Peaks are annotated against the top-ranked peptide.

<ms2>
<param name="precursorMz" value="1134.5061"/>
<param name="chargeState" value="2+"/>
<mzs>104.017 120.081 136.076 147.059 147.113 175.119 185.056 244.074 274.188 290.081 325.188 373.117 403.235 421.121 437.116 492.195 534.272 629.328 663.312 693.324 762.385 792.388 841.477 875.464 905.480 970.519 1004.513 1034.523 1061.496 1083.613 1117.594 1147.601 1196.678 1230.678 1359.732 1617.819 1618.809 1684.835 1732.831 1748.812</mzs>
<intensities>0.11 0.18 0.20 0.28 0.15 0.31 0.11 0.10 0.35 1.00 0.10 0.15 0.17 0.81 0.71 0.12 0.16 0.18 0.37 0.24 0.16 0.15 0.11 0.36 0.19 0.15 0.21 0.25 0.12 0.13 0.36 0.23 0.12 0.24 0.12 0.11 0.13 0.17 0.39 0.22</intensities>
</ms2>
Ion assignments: none made
Matches: no confident match
Measured neutral mass: 2266.998 Da

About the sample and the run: The sample was obtained from Bacillus subtilis subsp. subtilis str. 168. enzyme=trypsin. Note that the instrument was Q Exactive.